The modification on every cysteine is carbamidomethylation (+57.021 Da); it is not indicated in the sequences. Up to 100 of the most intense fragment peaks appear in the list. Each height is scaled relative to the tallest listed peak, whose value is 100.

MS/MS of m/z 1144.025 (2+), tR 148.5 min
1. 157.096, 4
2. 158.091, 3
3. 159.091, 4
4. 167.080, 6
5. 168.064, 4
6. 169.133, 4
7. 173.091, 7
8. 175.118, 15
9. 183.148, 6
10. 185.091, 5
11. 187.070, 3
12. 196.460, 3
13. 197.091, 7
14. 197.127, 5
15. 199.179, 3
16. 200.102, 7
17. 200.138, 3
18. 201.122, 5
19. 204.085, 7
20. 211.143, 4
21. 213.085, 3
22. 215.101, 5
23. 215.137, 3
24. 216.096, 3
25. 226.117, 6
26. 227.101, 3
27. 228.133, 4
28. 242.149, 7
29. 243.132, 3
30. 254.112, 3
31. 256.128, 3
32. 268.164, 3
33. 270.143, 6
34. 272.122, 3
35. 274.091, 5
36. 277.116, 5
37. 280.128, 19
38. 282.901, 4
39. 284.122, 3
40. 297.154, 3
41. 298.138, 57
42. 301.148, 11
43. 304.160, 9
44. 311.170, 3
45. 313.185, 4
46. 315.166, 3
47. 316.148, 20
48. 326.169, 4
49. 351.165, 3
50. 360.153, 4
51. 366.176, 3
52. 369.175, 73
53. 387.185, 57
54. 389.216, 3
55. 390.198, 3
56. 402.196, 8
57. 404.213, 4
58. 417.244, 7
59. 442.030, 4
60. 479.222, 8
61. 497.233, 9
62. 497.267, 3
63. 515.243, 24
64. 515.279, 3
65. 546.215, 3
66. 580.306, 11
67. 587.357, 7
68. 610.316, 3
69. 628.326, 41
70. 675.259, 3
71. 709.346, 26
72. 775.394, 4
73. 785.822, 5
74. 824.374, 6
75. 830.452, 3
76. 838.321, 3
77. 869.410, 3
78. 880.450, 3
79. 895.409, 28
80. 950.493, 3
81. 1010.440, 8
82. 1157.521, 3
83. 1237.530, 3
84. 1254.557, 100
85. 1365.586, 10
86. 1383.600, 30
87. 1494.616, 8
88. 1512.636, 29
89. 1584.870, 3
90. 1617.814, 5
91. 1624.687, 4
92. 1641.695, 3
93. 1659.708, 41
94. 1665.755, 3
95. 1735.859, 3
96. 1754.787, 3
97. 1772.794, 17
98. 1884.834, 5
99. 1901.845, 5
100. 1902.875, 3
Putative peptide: [+42.0106]-ATTAQLFEEPFDADEYIER
Conf.: confident
Matched intensity: 76%
Cleavages seen: 16 of 18
Order taken from the database: A1-T2, P10-F11
Assigned peaks: 158.091 (y1-NH3+), 173.091 (int TA), 175.118 (y1+), 187.070 (int DA), 197.091 (b2-H2O+), 200.102 (int AQ), 215.101 (b2+), 215.137 (int IE-CO), 227.101 (int EP), 242.149 (int QL), 243.132 (int IE), 277.116 (int FE), 298.138 (b3-H2O+), 301.148 (int TAQ), 304.160 (y2+), 313.185 (int AQL), 316.148 (b3+), 360.153 (int PFD), 369.175 (b4-H2O+), 387.185 (b4+), 389.216 (int QLF), 390.198 (int LFE), 402.196 (int TTAQ), 417.244 (y3+), 497.233 (b5-H2O+), 515.243 (b5+), 546.215 (int PFDAD), 580.306 (y4+), 610.316 (b6-H2O+), 628.326 (b6+), 675.259 (int PFDADE), 709.346 (y5+), 775.394 (b7+), 824.374 (y6+), 895.409 (y7+), 1010.440 (y8+), 1237.530 (y10-NH3+), 1254.557 (y10+), 1365.586 (y11-H2O+), 1383.600 (y11+), 1512.636 (y12+), 1641.695 (y13-H2O+), 1659.708 (y13+), 1754.787 (y14-H2O+), 1772.794 (y14+)

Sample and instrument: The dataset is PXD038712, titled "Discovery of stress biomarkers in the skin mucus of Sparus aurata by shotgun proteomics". Taxonomy: Sparus aurata. Sample conditions: material: skin mucus; treatment: hypoxia. Cleavage enzyme: trypsin. Instrument | Q Exactive.